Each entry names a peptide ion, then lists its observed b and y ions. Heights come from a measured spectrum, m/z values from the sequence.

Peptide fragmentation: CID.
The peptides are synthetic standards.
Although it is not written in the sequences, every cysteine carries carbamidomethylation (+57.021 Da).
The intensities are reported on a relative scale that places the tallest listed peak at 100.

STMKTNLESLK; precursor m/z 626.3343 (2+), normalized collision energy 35
189.087 2 b2
260.197 14 y2
275.139 3 b5^2+
347.229 22 y3
448.222 4 b4
453.223 1 b8^2+
466.774 18 y8^2+
476.271 8 y4
496.740 3 b9^2+
532.294 46 y9^2+
549.270 8 b5
553.282 4 b10^2+
582.818 11 y10^2+
589.356 12 y5
663.313 3 b6
703.398 19 y6
776.397 6 b7
804.446 100 y7
905.440 10 b8
932.541 28 y8
992.472 6 b9
1063.582 12 y9
1105.556 14 b10

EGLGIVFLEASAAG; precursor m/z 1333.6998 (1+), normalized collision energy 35
716.398 1 b7
829.482 5 b8
958.524 7 b9
1029.562 17 b10
1116.594 10 b11
1187.631 24 b12
1258.668 100 b13

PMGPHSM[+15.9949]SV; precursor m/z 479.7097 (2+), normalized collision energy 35
205.118 17 y2
229.101 29 b2
260.620 2 b5^2+
286.122 9 b3
304.136 3 b6^2+
337.152 3 y6^2+
352.154 8 y3
365.663 6 y7^2+
377.654 44 b7^2+
383.175 6 b4
421.170 99 b8^2+
431.183 18 y8^2+
439.186 92 y4
520.234 100 b5
576.245 9 y5
607.266 8 b6
673.297 11 y6
730.319 99 y7
754.301 24 b7
841.333 8 b8
861.359 20 y8

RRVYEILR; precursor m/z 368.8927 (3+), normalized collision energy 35
157.108 18 b2^2+
175.119 58 y1
201.147 4 y3^2+
206.643 5 b3^2+
265.668 9 y4^2+
288.203 68 y2
313.210 4 b2
347.200 15 y5^2+
352.696 97 b5^2+
396.734 12 y6^2+
401.287 100 y3
409.238 78 b6^2+
465.780 77 b7^2+
474.785 54 y7^2+
530.330 47 y4
693.393 12 y5
792.461 8 y6
817.468 3 b6

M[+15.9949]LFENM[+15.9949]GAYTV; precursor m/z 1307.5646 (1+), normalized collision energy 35
408.195 2 b3
537.238 5 b4
651.281 9 b5
657.291 13 y6
771.334 40 y7
798.316 40 b6
855.338 6 b7
900.377 18 y8
926.375 53 b8
1047.445 31 y9
1089.438 95 b9
1190.486 100 b10